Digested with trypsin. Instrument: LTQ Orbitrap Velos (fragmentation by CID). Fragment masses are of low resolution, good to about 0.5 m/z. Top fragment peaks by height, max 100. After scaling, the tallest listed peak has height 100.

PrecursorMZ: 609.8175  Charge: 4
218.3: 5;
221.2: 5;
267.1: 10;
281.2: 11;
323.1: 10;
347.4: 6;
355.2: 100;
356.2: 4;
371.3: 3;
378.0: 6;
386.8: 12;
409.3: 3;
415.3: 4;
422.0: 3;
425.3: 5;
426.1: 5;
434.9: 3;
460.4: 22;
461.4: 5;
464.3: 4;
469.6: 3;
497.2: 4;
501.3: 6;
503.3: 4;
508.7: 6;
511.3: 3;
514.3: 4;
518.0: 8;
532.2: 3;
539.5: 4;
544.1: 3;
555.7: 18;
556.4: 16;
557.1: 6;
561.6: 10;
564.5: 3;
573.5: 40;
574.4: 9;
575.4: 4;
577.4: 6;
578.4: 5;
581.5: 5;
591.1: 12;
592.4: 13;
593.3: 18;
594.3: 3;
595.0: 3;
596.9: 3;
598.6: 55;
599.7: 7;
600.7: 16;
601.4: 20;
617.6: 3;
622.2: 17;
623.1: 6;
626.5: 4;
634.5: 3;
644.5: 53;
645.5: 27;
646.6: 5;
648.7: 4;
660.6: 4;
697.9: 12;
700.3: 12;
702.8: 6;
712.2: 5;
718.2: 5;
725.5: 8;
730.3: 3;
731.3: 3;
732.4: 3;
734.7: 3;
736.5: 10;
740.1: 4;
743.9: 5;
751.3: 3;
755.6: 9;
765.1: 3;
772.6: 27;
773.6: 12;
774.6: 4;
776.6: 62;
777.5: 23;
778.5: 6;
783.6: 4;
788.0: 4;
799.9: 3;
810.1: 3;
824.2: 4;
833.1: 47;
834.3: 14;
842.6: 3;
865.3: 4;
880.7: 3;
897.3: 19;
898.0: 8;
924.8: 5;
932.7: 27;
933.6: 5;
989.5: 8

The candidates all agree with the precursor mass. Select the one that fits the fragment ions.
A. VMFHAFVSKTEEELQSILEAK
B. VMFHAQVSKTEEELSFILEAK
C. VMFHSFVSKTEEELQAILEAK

Which one? C, VMFHSFVSKTEEELQAILEAK. b and y ions matched to peaks: 18 for A, 13 for B and 25 for C.

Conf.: firm, 99%
Peak labels: y2 +AK 218.3 | y3 +E 347.4 | y4 +L 460.4 | y5 +I 573.5 | y6 +A 644.5 | y6 2+ 323.1 | y7 +Q 772.6 | y7 2+ 386.8 | y19 3+ 736.5 | b13 2+ 776.6 | b14 2+ +L 833.1 | b15 2+ +Q 897.3 | b15 3+ 598.6 | b16 2+ +A 932.7 | b16 3+ 622.2 | b17 2+ +I 989.5 | y7-NH3 755.6 | y4 M+1 461.4 | y5 M+1 574.4 | y6 M+1 645.5 | y7 M+1 773.6